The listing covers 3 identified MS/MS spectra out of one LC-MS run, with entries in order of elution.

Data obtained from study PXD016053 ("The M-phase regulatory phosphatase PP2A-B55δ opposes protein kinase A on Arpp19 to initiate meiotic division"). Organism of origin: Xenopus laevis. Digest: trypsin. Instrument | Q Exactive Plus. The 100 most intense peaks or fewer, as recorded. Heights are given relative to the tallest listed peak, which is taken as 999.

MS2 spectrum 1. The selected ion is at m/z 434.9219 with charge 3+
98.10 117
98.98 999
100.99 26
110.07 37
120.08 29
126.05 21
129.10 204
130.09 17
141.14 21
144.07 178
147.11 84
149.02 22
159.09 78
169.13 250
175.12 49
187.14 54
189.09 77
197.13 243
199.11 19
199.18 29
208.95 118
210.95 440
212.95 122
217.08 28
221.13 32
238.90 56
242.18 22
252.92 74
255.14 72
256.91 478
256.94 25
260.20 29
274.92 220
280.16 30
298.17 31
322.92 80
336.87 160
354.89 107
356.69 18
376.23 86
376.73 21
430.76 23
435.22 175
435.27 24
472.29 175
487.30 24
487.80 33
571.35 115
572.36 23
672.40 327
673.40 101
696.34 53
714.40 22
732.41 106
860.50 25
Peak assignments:
  147.11 y1+ +K
  260.20 y2+ +L
  187.14 y3++ +L
  732.41 y6+ +EET
  860.50 y7+ +K
  430.76 y7++
  487.30 y8++ +L
  217.08 b2+ +DT
  571.35 b5+ +ILK
  129.10 y1-H2O+
  130.09 y1-NH3+
  242.18 y2-H2O+
  714.40 y6-H2O+
  189.09 a2+
  572.36 b5+ isotope
Rank 1: DTILKEETLLK [90%]

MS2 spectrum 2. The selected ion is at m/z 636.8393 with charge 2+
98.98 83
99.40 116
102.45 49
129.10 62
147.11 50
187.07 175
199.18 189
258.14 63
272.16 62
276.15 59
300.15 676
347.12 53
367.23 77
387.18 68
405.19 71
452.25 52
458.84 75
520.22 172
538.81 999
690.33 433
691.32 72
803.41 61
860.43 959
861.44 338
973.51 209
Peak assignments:
  147.11 y1+ +K
  276.15 y2+ +E
  405.19 y3+ +E
  520.22 y4+ +D
  690.33 y6+ +GL
  803.41 y7+ +L
  860.43 y8+ +G
  973.51 y9+ +I
  187.07 b2+ +AD
  300.15 b3+ +L
  129.10 y1-H2O+
  258.14 y2-H2O+
  387.18 y3-H2O+
  452.25 b5-H2O+
  272.16 a3+
  861.44 y8+ isotope
Rank 1: ADLIGLGLDEEK [99%]

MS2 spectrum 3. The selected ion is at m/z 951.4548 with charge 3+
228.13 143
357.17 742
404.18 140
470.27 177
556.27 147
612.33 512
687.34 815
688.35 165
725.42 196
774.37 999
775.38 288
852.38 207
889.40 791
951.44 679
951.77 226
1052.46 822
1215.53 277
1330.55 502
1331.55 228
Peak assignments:
  404.18 y3+ +NDR
  687.34 y6+ +PSV
  774.37 y7+ +S
  889.40 y8+ +D
  1052.46 y9+ +Y
  1215.53 y10+ +Y
  1330.55 y11+ +D
  357.17 b3+ +VEQ
  470.27 b4+ +I
  612.33 b6+ +AA
  725.42 b7+ +I
  228.13 int. LN
  688.35 y6+ isotope
  775.38 y7+ isotope
  1331.55 y11+ isotope
Rank 1: VEQIAAIAQELNELDYYDSPSVNDR [90%]